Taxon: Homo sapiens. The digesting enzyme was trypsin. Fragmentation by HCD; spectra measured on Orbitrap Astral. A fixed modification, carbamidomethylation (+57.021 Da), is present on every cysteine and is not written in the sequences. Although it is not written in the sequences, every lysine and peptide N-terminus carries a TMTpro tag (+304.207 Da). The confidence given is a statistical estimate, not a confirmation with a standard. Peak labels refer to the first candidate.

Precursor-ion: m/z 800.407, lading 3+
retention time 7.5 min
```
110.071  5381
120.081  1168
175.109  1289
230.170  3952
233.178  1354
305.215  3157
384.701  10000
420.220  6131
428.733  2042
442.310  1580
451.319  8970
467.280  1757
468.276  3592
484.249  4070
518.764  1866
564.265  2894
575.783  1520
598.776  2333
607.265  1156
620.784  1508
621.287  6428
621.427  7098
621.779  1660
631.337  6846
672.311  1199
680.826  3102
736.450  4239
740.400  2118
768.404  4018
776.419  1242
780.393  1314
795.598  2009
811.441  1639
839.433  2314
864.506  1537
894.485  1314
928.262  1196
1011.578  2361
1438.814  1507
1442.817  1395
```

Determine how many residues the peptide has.
14 residues in total.

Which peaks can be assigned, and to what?
mz,ion
451.319,y1
621.427,y3
736.450,y4
864.506,y5
1011.578,y6
468.276,b1
631.337,b2
768.404,b3
384.701,b3(2+)
839.433,b4
420.220,b4(2+)
484.249,b5(2+)
564.265,b6(2+)
621.287,b7(2+)
740.400,a3
811.441,a4
110.071,imm. H
120.081,imm. F
305.215,intact tag

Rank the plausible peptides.
YYHAQCNFFQDGLK
Match confidence: almost certain, 99%
Next best: n/a

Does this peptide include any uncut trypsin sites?
None present.

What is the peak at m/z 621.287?
The signal at m/z 621.287 corresponds to b7(2+), namely the first 7 residues (YYHAQCN), charge 2+.

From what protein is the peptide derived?
Arf-GAP with SH3 domain, ANK repeat and PH domain-containing protein 1 (ASAP1, Q9ULH1), residues 243 to 256.

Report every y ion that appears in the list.
y1, y3, y4, y5 and y6.